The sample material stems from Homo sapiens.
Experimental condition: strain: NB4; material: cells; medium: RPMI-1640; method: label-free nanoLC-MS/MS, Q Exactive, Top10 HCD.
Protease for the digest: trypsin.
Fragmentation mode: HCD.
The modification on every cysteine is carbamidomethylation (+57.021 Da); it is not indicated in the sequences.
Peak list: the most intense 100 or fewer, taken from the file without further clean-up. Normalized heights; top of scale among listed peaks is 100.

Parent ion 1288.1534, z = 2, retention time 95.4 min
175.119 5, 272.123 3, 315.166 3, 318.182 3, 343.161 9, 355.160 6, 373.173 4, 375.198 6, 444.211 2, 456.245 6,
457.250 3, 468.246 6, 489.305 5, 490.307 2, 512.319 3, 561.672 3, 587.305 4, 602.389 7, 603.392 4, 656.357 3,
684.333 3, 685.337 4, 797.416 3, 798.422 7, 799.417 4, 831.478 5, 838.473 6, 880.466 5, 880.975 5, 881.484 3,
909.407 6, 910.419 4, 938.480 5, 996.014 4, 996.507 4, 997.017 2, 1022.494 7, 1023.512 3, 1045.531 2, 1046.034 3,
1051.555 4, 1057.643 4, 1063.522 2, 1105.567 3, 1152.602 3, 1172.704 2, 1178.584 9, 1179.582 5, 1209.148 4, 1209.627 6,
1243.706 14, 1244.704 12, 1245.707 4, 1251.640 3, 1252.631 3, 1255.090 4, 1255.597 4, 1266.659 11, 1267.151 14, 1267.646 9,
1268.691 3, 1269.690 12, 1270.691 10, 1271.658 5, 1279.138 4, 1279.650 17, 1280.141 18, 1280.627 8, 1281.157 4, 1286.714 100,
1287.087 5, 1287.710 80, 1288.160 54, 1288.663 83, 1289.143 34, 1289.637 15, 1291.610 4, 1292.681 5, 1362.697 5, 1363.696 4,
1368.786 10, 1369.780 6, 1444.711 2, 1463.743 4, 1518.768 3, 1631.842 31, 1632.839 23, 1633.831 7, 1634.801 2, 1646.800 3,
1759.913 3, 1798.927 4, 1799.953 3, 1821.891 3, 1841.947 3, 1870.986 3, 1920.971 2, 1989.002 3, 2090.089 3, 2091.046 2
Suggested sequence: (carb)-DITLTNDKPATAIGVIGNFTDAER
Confidence in the match: 99%
Next best: -
PTMs: carbamylation on the N-terminus
Chemical formula: C110H179N31O40
Calculated mass: 2574.2926 Da
Precursor mass error: -0.1 ppm
Intensity explained: 40%
From protein: Kinesin-1 heavy chain (KIF5B, P33176)
Position in protein: 395-418
Taxon: Homo sapiens
Order not shown by the fragments: N6-D7, P9-A10, A12-I13, G14-V15, G17-D21, A22-E23
Explained peaks:
- precursor++ M+1, 1288.663
- precursor++, 1288.160
- y16, 1631.842
- y16 M+1, 1632.839
- precursor-NH3++ M+1, 1280.141
- precursor-NH3++, 1279.650
- y11, 1178.584
- y16 M+2, 1633.831
- y9, 1022.494
- b3-H2O, 355.160
- b4-H2O, 468.246
- y8, 909.407
- y3, 375.198
- y17++, 880.466
- y11 M+1, 1179.582
- y13, 1362.697
- y1, 175.119
- y17++ M+1, 880.975
- y23++, 1209.148
- b3, 373.173
- precursor-H2O++, 1279.138
- b5, 587.305
- y14, 1463.743
- y8 M+1, 910.419
- y13 M+1, 1363.696
- y17, 1759.913
- y19, 1989.002
- b6-NH3, 684.333
- y17++ M+2, 881.484
- b9-H2O, 1023.512
- b2, 272.123
- y20++ M+1, 1046.034
- y22++, 1152.602
- y20, 2090.089
- LTND internal, 444.211
- y20++, 1045.531